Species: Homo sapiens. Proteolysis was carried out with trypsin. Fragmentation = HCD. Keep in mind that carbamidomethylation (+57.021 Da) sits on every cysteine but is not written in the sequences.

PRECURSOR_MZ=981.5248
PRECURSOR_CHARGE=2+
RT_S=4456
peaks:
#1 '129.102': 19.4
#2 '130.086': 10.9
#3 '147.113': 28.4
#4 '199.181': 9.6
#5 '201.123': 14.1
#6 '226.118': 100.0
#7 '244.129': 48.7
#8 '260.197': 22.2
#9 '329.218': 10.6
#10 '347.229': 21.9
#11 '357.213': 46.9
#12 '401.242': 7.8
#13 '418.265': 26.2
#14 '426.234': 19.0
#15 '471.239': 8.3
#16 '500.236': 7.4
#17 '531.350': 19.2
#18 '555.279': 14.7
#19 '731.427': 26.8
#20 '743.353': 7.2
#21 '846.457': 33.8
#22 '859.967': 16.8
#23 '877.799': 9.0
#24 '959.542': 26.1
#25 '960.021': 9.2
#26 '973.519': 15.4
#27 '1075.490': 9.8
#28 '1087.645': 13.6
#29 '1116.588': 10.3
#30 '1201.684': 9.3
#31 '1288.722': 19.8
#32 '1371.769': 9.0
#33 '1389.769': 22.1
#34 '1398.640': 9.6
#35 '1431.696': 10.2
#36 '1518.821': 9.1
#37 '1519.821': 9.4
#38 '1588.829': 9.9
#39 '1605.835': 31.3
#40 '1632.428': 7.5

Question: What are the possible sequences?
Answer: [Carbamyl]-SIISETSNKIDAEIASLK
Assignment confidence: 0.99

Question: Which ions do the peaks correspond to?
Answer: 147.11 = y1; 260.20 = y2; 347.23 = y3; 418.27 = y4; 531.35 = y5; 731.43 = y7; 846.46 = y8; 959.54 = y9; 1087.65 = y10; 1201.68 = y11; 1288.72 = y12; 1389.77 = y13; 1605.84 = y15; 859.97 = y16++; 244.13 = b2; 357.21 = b3; 1116.59 = b10; 1431.70 = b13; 129.10 = y1-H2O; 130.09 = y1-NH3; 401.24 = y4-NH3; 226.12 = b2-H2O; 426.23 = b4-H2O; 555.28 = b5-H2O; 743.35 = b7-H2O; 329.22 = a3; 201.12 = int IS